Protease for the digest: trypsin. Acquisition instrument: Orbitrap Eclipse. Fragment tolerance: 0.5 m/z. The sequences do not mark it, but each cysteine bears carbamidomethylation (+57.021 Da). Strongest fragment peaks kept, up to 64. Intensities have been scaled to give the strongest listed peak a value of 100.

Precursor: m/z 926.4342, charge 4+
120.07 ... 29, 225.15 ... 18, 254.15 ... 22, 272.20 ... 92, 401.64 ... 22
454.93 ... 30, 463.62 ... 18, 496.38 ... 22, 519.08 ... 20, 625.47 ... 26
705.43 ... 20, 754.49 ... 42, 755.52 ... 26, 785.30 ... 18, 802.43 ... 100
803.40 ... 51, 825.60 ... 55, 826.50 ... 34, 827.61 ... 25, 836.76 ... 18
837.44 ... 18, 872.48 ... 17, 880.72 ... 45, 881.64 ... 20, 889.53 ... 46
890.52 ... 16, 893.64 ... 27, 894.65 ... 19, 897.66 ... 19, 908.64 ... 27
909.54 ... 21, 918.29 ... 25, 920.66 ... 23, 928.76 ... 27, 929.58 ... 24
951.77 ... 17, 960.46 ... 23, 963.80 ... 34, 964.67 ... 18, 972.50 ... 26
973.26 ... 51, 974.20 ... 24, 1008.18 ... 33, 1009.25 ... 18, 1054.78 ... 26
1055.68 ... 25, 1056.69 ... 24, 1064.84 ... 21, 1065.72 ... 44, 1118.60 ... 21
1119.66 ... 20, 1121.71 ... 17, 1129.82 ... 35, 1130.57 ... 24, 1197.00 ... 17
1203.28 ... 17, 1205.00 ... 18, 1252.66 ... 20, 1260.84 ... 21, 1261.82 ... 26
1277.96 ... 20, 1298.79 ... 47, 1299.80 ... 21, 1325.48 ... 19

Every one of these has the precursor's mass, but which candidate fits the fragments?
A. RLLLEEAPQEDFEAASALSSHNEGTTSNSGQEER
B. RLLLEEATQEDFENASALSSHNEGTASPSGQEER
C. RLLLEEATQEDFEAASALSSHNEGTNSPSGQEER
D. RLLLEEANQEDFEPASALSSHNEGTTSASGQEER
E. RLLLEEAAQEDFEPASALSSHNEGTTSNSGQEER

Option: B; peptide: RLLLEEATQEDFENASALSSHNEGTASPSGQEER.

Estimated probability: 0.99
Peak assignments: y6 705.43, y7 +P 802.43, y8 +S 889.53, y9 +A 960.46, y11 +GT 1118.60, y17++ 893.64, y19++ +SA 972.50, y20++ +A 1008.18, y22++ +EN 1129.82, y23++ +F 1203.28, y24++ +D 1260.84, y25++ +E 1325.48, b4 496.38, b5 +E 625.47, b6 +E 754.49, b7 +A 825.60, b9 +TQ 1054.78, b11 +ED 1298.79, b15++ 880.72, y8-NH3 872.48, b8-H2O 908.64, imm(F) 120.07, b6 isotope 755.52, y7 isotope 803.40, b7 isotope 826.50, y8 isotope 890.52, b11 isotope 1299.80